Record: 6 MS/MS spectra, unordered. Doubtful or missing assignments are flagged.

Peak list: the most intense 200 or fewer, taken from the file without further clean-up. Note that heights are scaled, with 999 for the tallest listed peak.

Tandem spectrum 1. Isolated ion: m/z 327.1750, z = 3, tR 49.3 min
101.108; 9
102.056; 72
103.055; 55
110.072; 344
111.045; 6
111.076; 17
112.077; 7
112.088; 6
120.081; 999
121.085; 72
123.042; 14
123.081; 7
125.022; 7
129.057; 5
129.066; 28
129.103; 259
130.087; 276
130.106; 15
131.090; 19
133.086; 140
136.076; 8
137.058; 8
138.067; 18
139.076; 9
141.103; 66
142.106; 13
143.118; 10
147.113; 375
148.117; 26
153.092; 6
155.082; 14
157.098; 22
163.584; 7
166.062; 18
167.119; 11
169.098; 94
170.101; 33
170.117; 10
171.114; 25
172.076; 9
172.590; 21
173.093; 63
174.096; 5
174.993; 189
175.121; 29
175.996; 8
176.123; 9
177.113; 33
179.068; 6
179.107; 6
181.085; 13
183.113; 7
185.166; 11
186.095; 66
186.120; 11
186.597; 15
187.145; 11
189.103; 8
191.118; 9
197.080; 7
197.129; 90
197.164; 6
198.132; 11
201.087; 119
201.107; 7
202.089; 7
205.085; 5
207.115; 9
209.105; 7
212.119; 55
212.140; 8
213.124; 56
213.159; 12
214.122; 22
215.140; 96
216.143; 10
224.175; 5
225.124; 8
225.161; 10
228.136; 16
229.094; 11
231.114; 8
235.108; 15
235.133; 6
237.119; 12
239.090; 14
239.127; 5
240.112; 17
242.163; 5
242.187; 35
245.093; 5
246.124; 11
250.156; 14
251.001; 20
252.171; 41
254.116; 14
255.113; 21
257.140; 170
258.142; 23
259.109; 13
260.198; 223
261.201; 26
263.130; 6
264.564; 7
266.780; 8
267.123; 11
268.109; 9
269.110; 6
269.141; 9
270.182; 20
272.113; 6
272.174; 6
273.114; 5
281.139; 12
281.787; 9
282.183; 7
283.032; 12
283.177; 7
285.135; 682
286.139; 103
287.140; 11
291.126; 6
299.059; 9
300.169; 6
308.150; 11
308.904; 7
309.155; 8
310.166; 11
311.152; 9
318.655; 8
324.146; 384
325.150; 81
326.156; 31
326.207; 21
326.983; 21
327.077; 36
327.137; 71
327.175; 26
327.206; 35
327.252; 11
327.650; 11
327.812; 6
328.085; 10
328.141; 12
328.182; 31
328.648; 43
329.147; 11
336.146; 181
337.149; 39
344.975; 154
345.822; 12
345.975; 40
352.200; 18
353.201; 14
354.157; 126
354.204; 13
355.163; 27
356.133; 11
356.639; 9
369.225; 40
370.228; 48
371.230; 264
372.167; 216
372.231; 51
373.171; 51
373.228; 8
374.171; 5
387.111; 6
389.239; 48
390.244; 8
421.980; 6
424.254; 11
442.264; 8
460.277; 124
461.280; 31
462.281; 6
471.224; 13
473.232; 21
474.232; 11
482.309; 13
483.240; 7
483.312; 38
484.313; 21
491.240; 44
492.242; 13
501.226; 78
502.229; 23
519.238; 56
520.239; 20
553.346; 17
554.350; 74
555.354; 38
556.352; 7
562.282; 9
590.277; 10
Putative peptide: HFSFAEIK selected as M+1
ID confidence: 99%
Calculated mass: 977.4971 Da | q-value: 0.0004
Assigned peaks: immonium K 101.108; immonium E 102.056; immonium H 110.072; immonium H M+1 111.076; immonium F 120.081; immonium F M+1 121.085; y(1)-H2O 129.103; y(1)-NH3 130.087; y(1)-H2O M+1 130.106; y(1)-NH3 M+1 131.090; y(1) 147.113; y(1) M+1 148.117; internal AE-CO 173.093; internal AE-CO M+1 174.096; y(3)-H2O²⁺ 186.120; internal AE 201.087; internal AE M+1 202.089; internal FS-CO 207.115; internal FS 235.108; y(2)-H2O 242.187; a(2) 257.140; a(2) M+1 258.142; y(2) 260.198; y(2) M+1 261.201; b(2)-H2O 267.123; b(2) 285.135; b(2) M+1 286.139; b(2) M+2 287.140; b(3)-H2O 354.157; b(3)-H2O M+1 355.163; y(3)-H2O 371.230; b(3) 372.167; y(3)-H2O M+1 372.231; b(3) M+1 373.171; b(3) M+2 374.171; y(3) 389.239; y(3) M+1 390.244; y(4)-H2O 442.264; y(4) 460.277; y(4) M+1 461.280; y(4) M+2 462.281; a(4) 491.240; a(4) M+1 492.242; b(4)-H2O 501.226; b(4)-H2O M+1 502.229; b(4) 519.238; b(4) M+1 520.239; a(5) 562.282; b(5) 590.277

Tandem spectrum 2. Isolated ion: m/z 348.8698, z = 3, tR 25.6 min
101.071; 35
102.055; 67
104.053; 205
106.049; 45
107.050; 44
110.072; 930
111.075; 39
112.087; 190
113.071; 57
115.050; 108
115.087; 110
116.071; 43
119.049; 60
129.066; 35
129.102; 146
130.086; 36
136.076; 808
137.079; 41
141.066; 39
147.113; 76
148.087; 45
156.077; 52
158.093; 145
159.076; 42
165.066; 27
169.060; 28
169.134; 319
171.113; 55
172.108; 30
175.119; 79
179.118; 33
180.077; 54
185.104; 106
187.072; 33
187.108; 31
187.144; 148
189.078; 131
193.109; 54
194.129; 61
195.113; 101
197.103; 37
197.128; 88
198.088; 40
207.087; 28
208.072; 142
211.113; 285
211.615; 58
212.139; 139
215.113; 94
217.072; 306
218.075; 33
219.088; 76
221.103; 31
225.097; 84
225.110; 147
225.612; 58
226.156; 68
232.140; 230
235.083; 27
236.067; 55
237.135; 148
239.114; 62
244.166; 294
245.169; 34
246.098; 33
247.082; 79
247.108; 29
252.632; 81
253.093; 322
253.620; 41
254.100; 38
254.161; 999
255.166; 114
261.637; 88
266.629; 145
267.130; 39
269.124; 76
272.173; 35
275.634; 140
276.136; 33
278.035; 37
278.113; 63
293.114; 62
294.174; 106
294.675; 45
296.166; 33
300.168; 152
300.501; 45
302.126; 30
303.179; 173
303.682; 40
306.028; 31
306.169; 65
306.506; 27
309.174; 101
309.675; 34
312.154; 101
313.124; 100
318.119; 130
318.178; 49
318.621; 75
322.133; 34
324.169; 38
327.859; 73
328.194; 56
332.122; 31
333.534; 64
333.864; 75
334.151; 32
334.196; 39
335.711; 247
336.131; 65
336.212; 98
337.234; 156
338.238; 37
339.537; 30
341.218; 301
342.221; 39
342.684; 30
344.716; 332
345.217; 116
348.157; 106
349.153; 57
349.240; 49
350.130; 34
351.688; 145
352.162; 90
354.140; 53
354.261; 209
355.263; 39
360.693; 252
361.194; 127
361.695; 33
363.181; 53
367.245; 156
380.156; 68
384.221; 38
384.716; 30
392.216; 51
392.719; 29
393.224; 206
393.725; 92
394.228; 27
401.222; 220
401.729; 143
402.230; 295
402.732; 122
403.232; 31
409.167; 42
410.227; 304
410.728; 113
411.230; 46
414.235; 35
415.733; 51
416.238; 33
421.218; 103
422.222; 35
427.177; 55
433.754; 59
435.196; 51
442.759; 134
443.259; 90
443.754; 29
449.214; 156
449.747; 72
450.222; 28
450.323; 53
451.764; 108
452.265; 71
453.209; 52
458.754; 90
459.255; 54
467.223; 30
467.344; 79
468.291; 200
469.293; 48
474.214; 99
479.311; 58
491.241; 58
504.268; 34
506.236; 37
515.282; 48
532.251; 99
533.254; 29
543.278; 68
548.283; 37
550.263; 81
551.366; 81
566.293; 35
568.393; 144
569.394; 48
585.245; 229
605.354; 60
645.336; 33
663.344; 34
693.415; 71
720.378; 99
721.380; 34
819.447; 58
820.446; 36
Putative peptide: unknown

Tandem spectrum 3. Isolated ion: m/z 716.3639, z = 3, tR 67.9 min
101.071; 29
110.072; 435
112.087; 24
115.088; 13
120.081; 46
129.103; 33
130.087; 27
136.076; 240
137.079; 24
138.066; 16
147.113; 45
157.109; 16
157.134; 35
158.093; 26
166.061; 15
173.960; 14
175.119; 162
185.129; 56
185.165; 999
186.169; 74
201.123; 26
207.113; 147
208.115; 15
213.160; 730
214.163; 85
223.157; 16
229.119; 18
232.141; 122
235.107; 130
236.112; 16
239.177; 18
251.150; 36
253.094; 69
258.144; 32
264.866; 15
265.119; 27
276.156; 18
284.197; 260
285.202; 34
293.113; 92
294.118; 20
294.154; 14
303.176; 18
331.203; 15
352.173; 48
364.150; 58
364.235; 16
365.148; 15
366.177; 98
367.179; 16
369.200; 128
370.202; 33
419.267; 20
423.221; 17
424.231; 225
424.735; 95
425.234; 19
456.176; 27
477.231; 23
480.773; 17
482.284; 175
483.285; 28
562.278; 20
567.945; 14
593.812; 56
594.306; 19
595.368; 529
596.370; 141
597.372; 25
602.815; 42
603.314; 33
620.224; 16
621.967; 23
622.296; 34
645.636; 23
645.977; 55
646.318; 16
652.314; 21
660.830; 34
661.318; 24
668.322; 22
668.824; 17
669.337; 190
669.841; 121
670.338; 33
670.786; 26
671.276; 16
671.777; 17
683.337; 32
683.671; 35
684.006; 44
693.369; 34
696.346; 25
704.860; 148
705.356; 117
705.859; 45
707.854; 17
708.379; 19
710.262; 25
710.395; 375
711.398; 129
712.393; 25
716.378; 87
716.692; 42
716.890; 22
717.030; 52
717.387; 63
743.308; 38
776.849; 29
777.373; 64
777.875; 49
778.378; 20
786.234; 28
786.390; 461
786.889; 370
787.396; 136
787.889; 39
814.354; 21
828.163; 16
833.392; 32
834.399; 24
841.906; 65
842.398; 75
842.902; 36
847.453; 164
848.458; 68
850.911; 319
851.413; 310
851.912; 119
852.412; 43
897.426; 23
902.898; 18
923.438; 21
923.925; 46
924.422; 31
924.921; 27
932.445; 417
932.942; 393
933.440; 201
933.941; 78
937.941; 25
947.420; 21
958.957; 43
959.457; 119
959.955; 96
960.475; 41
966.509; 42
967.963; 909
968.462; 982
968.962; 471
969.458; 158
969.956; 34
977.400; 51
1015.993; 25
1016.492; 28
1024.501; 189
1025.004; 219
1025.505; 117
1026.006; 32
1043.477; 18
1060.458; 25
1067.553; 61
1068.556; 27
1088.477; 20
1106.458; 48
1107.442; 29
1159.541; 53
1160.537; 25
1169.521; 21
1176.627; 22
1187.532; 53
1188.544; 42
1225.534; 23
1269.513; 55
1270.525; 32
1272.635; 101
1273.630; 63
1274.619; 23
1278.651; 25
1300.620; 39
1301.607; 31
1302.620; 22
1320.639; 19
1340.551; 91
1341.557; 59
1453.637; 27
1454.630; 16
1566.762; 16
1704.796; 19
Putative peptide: no peptide assigned

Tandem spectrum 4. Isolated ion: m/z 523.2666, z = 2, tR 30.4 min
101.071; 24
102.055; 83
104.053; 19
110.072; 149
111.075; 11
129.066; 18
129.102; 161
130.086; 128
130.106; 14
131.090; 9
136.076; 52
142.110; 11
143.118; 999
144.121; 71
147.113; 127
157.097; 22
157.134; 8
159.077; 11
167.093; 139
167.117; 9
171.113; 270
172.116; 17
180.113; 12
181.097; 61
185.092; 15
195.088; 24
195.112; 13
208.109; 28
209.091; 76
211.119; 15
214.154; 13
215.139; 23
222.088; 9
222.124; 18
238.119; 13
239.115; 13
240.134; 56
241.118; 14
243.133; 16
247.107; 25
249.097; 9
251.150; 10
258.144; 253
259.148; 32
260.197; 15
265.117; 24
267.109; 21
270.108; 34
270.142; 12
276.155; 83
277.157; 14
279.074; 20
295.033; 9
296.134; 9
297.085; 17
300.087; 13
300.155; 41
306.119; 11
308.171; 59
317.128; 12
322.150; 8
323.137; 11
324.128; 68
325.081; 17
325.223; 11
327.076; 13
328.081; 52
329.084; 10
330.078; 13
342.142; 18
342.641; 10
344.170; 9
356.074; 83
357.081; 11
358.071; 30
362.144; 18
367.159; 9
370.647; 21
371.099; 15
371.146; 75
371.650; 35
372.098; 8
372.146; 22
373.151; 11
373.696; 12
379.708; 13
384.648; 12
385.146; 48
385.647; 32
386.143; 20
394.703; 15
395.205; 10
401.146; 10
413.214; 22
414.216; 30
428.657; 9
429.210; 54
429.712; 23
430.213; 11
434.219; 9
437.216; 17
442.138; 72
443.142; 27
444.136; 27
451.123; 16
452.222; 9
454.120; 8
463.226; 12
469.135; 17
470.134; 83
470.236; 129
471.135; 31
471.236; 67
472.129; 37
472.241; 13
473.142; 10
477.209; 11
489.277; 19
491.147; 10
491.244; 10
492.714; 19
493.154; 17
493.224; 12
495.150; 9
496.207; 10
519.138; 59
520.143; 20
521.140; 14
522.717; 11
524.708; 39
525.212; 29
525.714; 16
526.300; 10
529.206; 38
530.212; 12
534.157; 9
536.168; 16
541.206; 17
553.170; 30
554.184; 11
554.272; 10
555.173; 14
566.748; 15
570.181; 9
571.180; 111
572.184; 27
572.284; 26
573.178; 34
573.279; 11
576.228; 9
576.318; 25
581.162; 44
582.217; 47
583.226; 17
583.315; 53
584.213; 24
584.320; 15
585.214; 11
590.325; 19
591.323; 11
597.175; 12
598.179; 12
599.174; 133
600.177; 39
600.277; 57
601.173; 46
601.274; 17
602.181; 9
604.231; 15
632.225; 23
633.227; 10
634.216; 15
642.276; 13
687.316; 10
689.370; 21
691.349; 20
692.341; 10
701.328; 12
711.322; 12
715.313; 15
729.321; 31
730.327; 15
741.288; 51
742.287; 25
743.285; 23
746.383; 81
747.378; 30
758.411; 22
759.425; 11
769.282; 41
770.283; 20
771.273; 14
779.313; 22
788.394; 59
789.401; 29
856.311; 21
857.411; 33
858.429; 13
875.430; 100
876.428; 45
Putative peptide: GLEYLH(cam)EK
ID confidence: 75%
Assigned peaks: immonium E 102.055; immonium H 110.072; immonium H M+1 111.075; y(1)-H2O 129.102; y(1)-NH3 130.086; y(1)-H2O M+1 130.106; y(1)-NH3 M+1 131.090; immonium Y 136.076; a(2) 143.118; a(2) M+1 144.121; y(1) 147.113; b(2) 171.113; b(2) M+1 172.116; internal LE-CO 215.139; internal LE 243.133; y(2)-H2O 258.144; y(2)-H2O M+1 259.148; y(2) 276.155; y(2) M+1 277.157; internal H(cam)E-CO 296.134; b(3) 300.155; internal H(cam)E-H2O 306.119; internal LH(cam) 308.171; internal H(cam)E 324.128; y(5)²⁺ 373.696; y(6)-H2O²⁺ 429.210; y(6)-H2O²⁺ M+1 429.712; y(6)-H2O²⁺ M+2 430.213; internal LH(cam)E 437.216; y(3)-H2O 452.222; y(3) 470.236; internal YLH(cam) 471.236; internal YLH(cam) M+1 472.241; y(4) 583.315; y(4) M+1 584.320; internal EYLH(cam) 600.277; y(5) 746.383; y(6)-H2O 857.411; y(6) 875.430; y(6) M+1 876.428

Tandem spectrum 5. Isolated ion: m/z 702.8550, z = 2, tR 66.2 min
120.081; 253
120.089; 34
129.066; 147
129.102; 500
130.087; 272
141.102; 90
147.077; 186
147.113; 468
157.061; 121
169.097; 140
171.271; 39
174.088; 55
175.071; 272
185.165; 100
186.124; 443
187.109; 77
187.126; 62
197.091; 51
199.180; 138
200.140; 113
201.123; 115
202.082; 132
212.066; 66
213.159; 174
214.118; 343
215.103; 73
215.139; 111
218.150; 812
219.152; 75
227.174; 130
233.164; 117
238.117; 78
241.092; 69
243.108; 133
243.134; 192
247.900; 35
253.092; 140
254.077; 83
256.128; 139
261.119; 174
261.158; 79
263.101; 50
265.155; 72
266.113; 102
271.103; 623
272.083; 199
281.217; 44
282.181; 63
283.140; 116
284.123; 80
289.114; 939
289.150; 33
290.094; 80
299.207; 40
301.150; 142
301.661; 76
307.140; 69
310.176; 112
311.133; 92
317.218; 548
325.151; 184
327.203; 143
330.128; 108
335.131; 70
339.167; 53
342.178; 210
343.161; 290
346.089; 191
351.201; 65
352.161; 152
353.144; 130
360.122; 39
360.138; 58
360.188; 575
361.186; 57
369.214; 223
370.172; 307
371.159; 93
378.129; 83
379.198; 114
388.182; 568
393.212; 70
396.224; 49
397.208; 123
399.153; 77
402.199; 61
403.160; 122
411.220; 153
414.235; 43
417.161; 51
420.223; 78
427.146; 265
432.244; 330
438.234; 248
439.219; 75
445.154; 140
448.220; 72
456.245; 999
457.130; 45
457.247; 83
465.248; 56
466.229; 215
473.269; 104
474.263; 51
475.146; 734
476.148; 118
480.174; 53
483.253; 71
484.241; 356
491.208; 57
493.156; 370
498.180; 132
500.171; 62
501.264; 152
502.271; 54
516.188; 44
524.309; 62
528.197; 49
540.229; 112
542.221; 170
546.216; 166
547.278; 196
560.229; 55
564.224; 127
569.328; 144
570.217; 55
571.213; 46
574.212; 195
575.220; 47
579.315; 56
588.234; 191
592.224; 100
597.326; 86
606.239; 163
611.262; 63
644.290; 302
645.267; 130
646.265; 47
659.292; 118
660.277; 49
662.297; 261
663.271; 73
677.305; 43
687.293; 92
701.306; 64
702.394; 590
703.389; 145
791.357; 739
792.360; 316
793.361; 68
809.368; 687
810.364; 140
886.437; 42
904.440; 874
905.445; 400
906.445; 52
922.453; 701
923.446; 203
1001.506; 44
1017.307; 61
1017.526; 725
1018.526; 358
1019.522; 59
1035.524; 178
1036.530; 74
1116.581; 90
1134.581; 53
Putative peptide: unassigned

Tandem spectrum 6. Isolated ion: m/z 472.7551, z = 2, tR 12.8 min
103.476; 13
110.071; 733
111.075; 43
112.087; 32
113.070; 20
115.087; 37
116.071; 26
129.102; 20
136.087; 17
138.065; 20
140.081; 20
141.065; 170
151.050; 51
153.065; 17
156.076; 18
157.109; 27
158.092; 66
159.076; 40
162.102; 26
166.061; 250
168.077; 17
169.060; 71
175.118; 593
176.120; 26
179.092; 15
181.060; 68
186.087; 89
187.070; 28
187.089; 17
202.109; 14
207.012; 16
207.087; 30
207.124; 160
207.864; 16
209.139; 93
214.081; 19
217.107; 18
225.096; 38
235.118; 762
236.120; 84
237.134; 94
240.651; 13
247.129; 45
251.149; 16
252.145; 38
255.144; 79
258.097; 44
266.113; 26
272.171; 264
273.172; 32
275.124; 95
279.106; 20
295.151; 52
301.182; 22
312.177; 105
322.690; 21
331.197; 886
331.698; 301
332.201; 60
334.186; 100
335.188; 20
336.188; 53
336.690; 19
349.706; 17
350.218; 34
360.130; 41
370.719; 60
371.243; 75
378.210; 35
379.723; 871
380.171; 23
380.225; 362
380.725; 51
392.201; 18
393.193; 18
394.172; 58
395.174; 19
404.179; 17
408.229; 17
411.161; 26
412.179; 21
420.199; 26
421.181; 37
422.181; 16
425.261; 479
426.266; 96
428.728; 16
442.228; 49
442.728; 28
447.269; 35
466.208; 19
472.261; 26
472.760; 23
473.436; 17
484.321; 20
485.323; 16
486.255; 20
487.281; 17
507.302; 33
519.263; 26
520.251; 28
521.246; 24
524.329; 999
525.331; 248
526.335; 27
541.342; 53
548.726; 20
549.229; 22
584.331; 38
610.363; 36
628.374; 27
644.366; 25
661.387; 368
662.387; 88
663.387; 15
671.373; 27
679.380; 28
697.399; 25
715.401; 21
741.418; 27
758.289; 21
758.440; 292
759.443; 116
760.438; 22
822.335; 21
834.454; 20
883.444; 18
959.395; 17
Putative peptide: AN(deam)PHVIHR
ID confidence: 95%
Calculated mass: 943.4988 Da | Mass error: -3.3 ppm | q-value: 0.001
Assigned peaks: immonium H 110.071; immonium H M+1 111.075; immonium R-NH3 112.087; y(1)-H2O 157.109; y(1)-NH3 158.092; a(2) 159.076; b(2)-H2O 169.060; y(1) 175.118; y(1) M+1 176.120; b(2) 187.070; internal PH-CO 207.124; internal HV-CO 209.139; internal PH 235.118; internal PH M+1 236.120; internal HV 237.134; internal IH 251.149; b(3)-H2O 266.113; y(2)-NH3 295.151; y(2) 312.177; y(5)²⁺ 331.197; y(5)²⁺ M+1 331.698; y(5)²⁺ M+2 332.201; internal PHV 334.186; internal PHV M+1 335.188; internal HVI 350.218; y(6)²⁺ 379.723; y(6)²⁺ M+1 380.225; y(6)²⁺ M+2 380.725; y(3)-NH3 408.229; b(4) 421.181; b(4) M+1 422.181; y(3) 425.261; y(3) M+1 426.266; y(7)-NH3²⁺ 428.728; internal PHVI 447.269; y(4)-NH3 507.302; b(5) 520.251; y(4) 524.329; y(4) M+1 525.331; y(4) M+2 526.335; internal PHVIH 584.331; y(5)-NH3 644.366; y(5) 661.387; y(5) M+1 662.387; y(5) M+2 663.387; y(6)-NH3 741.418; y(6) 758.440; y(6) M+1 759.443

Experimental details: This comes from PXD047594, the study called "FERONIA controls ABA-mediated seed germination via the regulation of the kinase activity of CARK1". Taxonomy: Arabidopsis thaliana. The sample: material: immunoprecipitated protein; extract: immunoprecipitation, tryptic digest. Peptides were produced with trypsin as the protease. Spectra were recorded on Q Exactive HF using HCD fragmentation.